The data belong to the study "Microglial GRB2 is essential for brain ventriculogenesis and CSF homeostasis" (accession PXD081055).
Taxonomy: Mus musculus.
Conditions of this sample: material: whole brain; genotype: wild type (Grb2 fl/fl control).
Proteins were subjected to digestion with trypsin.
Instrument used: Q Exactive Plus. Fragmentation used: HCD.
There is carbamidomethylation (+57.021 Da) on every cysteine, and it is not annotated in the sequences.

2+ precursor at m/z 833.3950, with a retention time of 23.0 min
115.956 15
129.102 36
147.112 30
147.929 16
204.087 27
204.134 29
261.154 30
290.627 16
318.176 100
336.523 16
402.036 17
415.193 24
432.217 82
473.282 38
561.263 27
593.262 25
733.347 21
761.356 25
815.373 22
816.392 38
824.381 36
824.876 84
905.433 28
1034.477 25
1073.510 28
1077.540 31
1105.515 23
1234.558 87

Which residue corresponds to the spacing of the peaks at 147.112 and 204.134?
It works out to 57.022, which fits glycine (G) (residue mass 57.021).

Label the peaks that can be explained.
318.176: y4 | 1234.558: b12 | 824.876: parent-NH3^2 | 432.217: y5 | 816.392: y9-H2O | 129.102: y1-H2O | 824.381: parent-H2O^2 | 147.112: y1 | 261.154: y3 | 204.134: y2 | 1073.510: y12 | 905.433: y10 | 561.263: y6 | 761.356: b7 | 593.262: b5 | 1034.477: b10 | 415.193: y5-NH3 | 1105.515: b11 | 815.373: b8-NH3 | 733.347: y8

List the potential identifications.
GREYSPAATTAENGGGK
Probability correct: 0.99